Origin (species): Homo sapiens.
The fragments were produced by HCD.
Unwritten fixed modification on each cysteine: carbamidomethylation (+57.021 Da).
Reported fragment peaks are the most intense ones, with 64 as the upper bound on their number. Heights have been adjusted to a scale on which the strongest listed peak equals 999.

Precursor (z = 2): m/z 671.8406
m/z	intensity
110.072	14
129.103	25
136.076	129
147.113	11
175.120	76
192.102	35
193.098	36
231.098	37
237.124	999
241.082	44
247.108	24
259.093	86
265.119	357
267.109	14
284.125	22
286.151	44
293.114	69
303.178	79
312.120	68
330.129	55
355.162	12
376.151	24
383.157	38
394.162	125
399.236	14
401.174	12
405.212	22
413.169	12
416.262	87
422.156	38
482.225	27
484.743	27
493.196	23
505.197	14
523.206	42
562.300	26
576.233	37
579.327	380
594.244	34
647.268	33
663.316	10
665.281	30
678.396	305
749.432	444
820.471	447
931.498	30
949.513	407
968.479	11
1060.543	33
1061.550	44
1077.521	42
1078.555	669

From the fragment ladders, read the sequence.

The precursor appears at m/z 671.8406 with charge 2+; its neutral mass is 1341.667 Da.

y ladder, starting at 19.018 for water plus a proton, read from the C-terminus:
y1 175.120: +156.102 = R
y2 303.178: +128.058 = Q
y3 416.262: +113.084 = L/I
y4 579.327: +163.065 = Y
y5 678.396: +99.069 = V
y6 749.432: +71.036 = A
y7 820.471: +71.039 = A
y8 949.513: +129.042 = E
y9 1078.555: +129.042 = E
Remainder from the last y ion to MH+: 264.12 = possibly T + Y

b ions in order from the N-terminus, measured from a proton (1.007):
b2 265.119: +264.112 = possibly T + Y
b3 394.162: +129.043 = E
b4 523.206: +129.044 = E
b5 594.244: +71.038 = A
b6 665.281: +71.037 = A

Partial sequence: [264.112]EEAAVYLQR. L = Leu or Ile.

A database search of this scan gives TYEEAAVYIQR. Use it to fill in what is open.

264.112: TY, 264.111 by calculation
Calculated mass 1341.656 Da; observed 1341.667 Da.

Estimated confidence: 99%
Peak assignments:
  237.124 a2
  1078.555 y9
  820.471 y7
  749.432 y6
  949.513 y8
  579.327 y4
  265.119 b2
  678.396 y5
  136.076 Y immonium
  394.162 b3
  416.262 y3
  259.093 internal EE
  303.178 y2
  175.120 y1
  293.114 internal YE
  312.120 internal EEA-18
  330.129 internal EEA
  241.082 internal EE-18
  1061.550 y9-18 13C
  286.151 y2-17
  523.206 b4
  422.156 internal YEE
  576.233 b5-18
  231.098 internal EE-28
  594.244 b5
  1060.543 y9-18
  647.268 b6-18
  665.281 b6
  931.498 y8-18
  562.300 y4-17
  247.108 b2-18
  376.151 b3-18
  493.196 internal YEEA
  405.212 internal YIQ
  399.236 y3-17
  505.197 b4-18